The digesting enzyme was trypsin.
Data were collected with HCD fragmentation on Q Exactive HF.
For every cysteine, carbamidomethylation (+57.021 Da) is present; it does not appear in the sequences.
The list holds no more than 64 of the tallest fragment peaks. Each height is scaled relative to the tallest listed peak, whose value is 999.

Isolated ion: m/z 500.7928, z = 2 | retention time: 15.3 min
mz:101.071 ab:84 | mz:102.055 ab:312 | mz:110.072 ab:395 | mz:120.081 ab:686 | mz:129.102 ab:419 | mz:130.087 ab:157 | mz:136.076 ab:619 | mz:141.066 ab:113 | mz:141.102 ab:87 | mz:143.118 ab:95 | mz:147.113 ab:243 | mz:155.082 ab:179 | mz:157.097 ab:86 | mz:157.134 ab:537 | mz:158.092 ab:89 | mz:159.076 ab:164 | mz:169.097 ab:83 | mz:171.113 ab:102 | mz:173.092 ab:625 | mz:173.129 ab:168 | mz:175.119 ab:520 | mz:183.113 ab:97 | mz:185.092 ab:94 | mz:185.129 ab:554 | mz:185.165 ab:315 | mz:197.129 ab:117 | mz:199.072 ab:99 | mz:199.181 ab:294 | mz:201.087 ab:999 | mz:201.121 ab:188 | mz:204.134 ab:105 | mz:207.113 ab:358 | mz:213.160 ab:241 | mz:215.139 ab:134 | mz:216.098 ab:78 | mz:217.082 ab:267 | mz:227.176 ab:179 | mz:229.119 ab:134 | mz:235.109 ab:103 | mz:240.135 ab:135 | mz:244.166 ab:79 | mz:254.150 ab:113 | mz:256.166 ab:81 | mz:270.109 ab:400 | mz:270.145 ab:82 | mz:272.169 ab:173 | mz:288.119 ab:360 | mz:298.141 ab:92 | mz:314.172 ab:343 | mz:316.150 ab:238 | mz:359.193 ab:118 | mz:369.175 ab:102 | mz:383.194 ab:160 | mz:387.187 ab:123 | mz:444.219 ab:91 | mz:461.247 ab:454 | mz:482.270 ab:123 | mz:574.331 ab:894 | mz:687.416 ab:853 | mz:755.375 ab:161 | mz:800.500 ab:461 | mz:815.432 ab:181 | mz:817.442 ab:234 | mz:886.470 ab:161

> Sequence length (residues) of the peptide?
Length: 9 residues.

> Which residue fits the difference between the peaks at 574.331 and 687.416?
A difference of 113.085 is observed; it matches leucine or isoleucine (L/I), residue mass 113.084.

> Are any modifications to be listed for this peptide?
No modifications to list.

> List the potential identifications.
  AEILINTAR | near certain

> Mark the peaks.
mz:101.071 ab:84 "n/a" | mz:102.055 ab:312 "immonium E" | mz:110.072 ab:395 "n/a" | mz:120.081 ab:686 "n/a" | mz:129.102 ab:419 "n/a" | mz:130.087 ab:157 "n/a" | mz:136.076 ab:619 "n/a" | mz:141.066 ab:113 "n/a" | mz:141.102 ab:87 "n/a" | mz:143.118 ab:95 "n/a" | mz:147.113 ab:243 "n/a" | mz:155.082 ab:179 "n/a" | mz:157.097 ab:86 "n/a" | mz:157.134 ab:537 "n/a" | mz:158.092 ab:89 "y1-NH3" | mz:159.076 ab:164 "n/a" | mz:169.097 ab:83 "n/a" | mz:171.113 ab:102 "n/a" | mz:173.092 ab:625 "a2" | mz:173.129 ab:168 "n/a" | mz:175.119 ab:520 "y1" | mz:183.113 ab:97 "n/a" | mz:185.092 ab:94 "n/a" | mz:185.129 ab:554 "n/a" | mz:185.165 ab:315 "n/a" | mz:197.129 ab:117 "n/a" | mz:199.072 ab:99 "n/a" | mz:199.181 ab:294 "n/a" | mz:201.087 ab:999 "b2" | mz:201.121 ab:188 "n/a" | mz:204.134 ab:105 "n/a" | mz:207.113 ab:358 "n/a" | mz:213.160 ab:241 "n/a" | mz:215.139 ab:134 "n/a" | mz:216.098 ab:78 "n/a" | mz:217.082 ab:267 "n/a" | mz:227.176 ab:179 "n/a" | mz:229.119 ab:134 "n/a" | mz:235.109 ab:103 "n/a" | mz:240.135 ab:135 "n/a" | mz:244.166 ab:79 "n/a" | mz:254.150 ab:113 "n/a" | mz:256.166 ab:81 "n/a" | mz:270.109 ab:400 "n/a" | mz:270.145 ab:82 "n/a" | mz:272.169 ab:173 "n/a" | mz:288.119 ab:360 "n/a" | mz:298.141 ab:92 "n/a" | mz:314.172 ab:343 "b3" | mz:316.150 ab:238 "n/a" | mz:359.193 ab:118 "n/a" | mz:369.175 ab:102 "n/a" | mz:383.194 ab:160 "n/a" | mz:387.187 ab:123 "n/a" | mz:444.219 ab:91 "y4-NH3" | mz:461.247 ab:454 "y4" | mz:482.270 ab:123 "n/a" | mz:574.331 ab:894 "y5" | mz:687.416 ab:853 "y6" | mz:755.375 ab:161 "n/a" | mz:800.500 ab:461 "y7" | mz:815.432 ab:181 "n/a" | mz:817.442 ab:234 "n/a" | mz:886.470 ab:161 "n/a"

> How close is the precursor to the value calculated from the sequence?
Error -0.2 ppm vs. calculated m/z 500.7929.